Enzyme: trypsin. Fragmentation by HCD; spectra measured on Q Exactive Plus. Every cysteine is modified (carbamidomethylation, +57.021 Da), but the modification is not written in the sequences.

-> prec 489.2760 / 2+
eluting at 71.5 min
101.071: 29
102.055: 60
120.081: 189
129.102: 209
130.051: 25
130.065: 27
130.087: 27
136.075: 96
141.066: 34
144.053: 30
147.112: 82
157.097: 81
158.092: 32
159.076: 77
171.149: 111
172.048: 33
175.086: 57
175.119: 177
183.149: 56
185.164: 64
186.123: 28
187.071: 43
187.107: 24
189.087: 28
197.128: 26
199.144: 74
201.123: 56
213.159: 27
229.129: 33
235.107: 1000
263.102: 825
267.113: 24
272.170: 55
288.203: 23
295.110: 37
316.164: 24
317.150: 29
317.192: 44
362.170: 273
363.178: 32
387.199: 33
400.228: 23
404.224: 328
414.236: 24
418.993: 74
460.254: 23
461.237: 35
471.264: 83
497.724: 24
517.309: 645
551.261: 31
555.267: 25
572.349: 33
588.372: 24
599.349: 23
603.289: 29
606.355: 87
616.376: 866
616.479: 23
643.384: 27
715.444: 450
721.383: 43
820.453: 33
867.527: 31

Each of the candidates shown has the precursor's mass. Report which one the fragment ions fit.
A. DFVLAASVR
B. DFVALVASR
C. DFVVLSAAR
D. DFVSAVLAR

C: DFVVLSAAR. Matching b and y ions: 5 for A, 5 for B, 9 for C and 5 for D.

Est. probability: 0.99
Labelled peaks:
120.08	Imm-F
141.07	internal-SA-H2O
158.09	y1-NH3
159.08	internal-SA
171.15	internal-VV-CO
175.12	y1
185.16	internal-VL-CO
199.14	internal-VV
201.12	internal-LS
213.16	internal-VL
229.13	y2-NH3
235.11	a2
263.10	b2
317.19	y3
362.17	b3
387.20	y4-NH3
404.22	y4
461.24	b4
517.31	y5
599.35	y6-NH3
616.38	y6
715.44	y7